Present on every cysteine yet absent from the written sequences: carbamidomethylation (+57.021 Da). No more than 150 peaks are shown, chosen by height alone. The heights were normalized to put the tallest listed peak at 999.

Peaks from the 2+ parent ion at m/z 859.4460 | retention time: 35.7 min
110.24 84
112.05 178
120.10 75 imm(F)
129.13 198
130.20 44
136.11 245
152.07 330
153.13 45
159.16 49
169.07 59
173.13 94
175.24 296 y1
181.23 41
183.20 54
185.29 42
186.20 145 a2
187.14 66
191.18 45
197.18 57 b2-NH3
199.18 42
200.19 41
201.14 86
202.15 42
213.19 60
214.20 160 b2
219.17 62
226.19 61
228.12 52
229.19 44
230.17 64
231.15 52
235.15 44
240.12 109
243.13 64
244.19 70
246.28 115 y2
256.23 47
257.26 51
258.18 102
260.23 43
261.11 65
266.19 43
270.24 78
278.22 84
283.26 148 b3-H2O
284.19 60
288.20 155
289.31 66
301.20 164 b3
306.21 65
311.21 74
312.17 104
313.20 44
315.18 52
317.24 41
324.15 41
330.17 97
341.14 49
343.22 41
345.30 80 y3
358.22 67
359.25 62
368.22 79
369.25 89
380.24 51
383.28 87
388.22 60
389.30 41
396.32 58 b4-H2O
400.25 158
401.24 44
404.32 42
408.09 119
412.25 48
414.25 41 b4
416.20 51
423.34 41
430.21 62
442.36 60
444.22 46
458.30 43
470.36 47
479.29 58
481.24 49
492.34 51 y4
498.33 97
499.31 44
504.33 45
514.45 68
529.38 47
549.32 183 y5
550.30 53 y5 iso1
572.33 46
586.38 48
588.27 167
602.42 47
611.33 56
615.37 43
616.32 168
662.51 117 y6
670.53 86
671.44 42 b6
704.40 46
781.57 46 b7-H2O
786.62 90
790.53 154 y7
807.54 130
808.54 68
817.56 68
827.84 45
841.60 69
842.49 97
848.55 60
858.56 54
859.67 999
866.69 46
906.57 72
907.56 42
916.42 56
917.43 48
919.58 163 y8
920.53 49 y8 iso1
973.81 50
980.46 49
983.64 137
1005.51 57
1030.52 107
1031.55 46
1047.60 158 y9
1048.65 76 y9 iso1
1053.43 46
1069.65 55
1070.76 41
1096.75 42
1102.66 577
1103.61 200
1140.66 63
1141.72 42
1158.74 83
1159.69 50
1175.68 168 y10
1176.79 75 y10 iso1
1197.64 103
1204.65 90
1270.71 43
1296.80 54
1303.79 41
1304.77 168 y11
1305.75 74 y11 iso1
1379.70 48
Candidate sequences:
- VNSLEQQEQLGFVAR [0.99]
Modifications: none
Calculated mass: 1716.8795 Da
Mass error: -1.2 ppm
Backbone bonds with an ion: 13 of 14
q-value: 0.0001
From protein: DNA ligase (ligA, Q8XBL5)
Location: 291-305
Organism: Escherichia coli

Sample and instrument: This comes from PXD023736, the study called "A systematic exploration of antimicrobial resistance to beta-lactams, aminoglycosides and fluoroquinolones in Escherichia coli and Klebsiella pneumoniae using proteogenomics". Sample species: Escherichia coli. Sample conditions: material: cell pellet; medium: Mueller-Hinton II broth; time: overnight culture. The protease used was trypsin. Acquisition details: instrument Orbitrap Fusion Lumos, fragmentation HCD. Low-resolution MS/MS; allow 0.5 m/z on fragment masses.